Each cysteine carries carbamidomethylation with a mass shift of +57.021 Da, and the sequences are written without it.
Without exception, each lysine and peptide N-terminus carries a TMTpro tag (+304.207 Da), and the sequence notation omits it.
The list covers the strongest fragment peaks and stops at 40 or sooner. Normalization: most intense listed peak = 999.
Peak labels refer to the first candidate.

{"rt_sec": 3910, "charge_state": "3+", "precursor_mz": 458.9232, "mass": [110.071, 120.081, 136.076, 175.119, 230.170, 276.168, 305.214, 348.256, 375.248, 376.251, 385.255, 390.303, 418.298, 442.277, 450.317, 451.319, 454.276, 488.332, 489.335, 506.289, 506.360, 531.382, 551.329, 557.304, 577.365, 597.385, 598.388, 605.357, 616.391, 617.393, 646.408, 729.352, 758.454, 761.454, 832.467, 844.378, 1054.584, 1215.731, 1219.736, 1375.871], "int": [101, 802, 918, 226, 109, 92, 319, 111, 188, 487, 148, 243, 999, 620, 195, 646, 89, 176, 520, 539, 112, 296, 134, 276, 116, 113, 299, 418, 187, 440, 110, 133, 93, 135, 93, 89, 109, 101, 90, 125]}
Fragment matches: {"y1": 175.119, "tag ion": 305.214, "y3": 385.255, "a1": 390.303, "b1": 418.298, "y4": 442.277, "b2": 531.382, "y5": 557.304, "b3": 646.408, "y7": 729.352, "y8": 844.378}
Candidates:
1. LLDGDDGPLR (almost certain, 99%)
Modifications: only the fixed ones
Elemental formula: C53[13C]7H100N14[15N]2O20
Precursor mass error: +0.2 ppm
Backbone bonds with an ion: 7 of 9
From protein: Copine-6 (Cpne6, A6KH05)
Residues: 481-490
Observed mass: 1373.748 Da
Stretches of unproven order: G4-D5, P8-L9

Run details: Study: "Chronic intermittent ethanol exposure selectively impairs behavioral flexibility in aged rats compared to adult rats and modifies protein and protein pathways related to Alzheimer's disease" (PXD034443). Sample from Rattus norvegicus. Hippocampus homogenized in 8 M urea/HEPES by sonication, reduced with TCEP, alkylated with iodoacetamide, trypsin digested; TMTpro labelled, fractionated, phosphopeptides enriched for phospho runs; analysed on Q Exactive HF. Sample conditions: material: hippocampus; time: young adult (8 weeks old at start); tmt mix: ethanol gavage and water gavage rats; fraction: 19. The protease used was trypsin. The instrument in this experiment was Q Exactive HF.